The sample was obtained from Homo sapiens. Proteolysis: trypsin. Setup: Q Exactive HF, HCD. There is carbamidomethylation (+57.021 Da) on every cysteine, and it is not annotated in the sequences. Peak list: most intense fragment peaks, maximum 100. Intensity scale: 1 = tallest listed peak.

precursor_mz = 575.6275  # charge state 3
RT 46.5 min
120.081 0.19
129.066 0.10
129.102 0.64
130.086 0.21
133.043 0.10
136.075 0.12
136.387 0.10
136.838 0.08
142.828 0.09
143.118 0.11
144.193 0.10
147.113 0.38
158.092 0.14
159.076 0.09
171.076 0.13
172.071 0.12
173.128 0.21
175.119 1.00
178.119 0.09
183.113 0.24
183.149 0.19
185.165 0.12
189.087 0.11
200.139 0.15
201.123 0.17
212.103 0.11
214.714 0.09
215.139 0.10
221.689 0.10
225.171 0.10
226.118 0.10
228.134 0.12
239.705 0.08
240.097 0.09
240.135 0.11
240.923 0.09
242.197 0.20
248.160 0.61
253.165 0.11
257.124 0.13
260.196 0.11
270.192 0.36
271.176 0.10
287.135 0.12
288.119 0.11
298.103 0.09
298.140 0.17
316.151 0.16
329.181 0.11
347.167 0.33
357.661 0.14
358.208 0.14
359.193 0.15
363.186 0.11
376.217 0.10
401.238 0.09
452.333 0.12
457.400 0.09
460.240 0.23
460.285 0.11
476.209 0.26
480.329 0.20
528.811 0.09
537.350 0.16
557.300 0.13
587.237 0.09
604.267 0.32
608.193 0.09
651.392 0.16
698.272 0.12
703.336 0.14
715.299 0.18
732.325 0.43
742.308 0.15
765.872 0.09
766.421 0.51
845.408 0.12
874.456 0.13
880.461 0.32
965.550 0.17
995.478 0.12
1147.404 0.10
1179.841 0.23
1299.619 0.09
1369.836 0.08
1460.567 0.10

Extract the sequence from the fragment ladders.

Precursor: m/z 575.6275; charge: 3+; neutral mass: 1723.861 Da.

y series from the C-terminal end, starting value H2O + H+ (19.018):
y1 175.119: +156.101 = R
y3 347.167: +172.048 = a gap that fits D + G (order open)
y4 476.209: +129.042 = E
y5 604.267: +128.058 = Q
y6 732.325: +128.058 = Q
y7 845.408: +113.083 = L/I
From the end of the y ladder to the whole peptide (MH+): 879.46 = residues left unassigned

Stepping through the b ions from the N-terminus, beginning from a proton (1.007):
b2 270.192: +269.185 = a gap that fits L/I + R (order open)
b4 480.329: +210.137 = a gap that fits L/I + P (order open)
b5 537.350: +57.021 = G
b6 651.392: +114.042 = N
b7 766.421: +115.029 = D
b8 880.461: +114.040 = N

Result: (269.185 Da)(210.137 Da)GNDNLQQE(172.048 Da)R, incomplete where a mass is shown. Mass does not tell L from I, so L stands for either.

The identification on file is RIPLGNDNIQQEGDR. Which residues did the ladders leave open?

- RI: calculated 269.185, observed 269.185
- PL: calculated 210.137, observed 210.137
- GD: calculated 172.048, observed 172.048
The peptide's calculated mass is 1723.860 Da.

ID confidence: 99%
Peak labels: 175.12 y1; 766.42 b7; 732.33 y6; 270.19 b2; 347.17 y3; 880.46 b8; 604.27 y5; 476.21 y4; 242.20 a2; 480.33 b4; 715.30 y6-NH3; 651.39 b6; 537.35 b5; 158.09 y1-NH3; 357.66 y6-H2O++; 845.41 y7; 452.33 a4; 253.17 b2-NH3; 587.24 y5-NH3